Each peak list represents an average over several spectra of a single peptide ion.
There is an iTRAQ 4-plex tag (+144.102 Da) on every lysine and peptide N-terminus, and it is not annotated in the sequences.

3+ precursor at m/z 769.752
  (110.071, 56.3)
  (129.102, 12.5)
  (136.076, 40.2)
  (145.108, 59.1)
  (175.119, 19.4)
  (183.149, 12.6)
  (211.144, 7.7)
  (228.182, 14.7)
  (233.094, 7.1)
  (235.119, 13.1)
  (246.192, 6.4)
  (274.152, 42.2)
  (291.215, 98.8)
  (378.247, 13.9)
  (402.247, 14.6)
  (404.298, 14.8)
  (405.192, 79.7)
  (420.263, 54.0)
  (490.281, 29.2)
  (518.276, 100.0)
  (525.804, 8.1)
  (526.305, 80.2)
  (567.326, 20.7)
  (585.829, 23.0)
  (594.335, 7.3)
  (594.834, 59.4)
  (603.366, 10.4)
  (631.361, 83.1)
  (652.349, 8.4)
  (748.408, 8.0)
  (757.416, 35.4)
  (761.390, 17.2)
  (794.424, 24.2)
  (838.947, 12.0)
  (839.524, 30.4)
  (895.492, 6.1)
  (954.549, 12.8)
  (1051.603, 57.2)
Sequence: EMILYPIDHPDKFEK, near certain
Modifications: only the fixed ones
Calculated monoisotopic mass: 2306.2346 Da
Explained intensity: 87%
Peak identities:
  110.071 H immonium
  136.076 Y immonium
  145.108 intact tag
  183.149 int. PI-CO
  211.144 int. PI
  235.119 int. HP
  274.152 b1
  291.215 y1
  402.247 y2-H2O
  405.192 b2
  490.281 a3
  518.276 b3
  526.305 y6^2
  567.326 y3
  585.829 y7-H2O^2
  594.834 y7^2
  603.366 a4
  631.361 b4
  652.349 y8^2
  748.408 y10-H2O^2
  757.416 y10^2
  761.390 int. PDKFE
  794.424 b5
  838.947 y11^2
  839.524 y4
  895.492 y12^2
  954.549 y5
  1051.603 y6

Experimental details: Organism: Plasmodium falciparum. The method of fragmentation was HCD.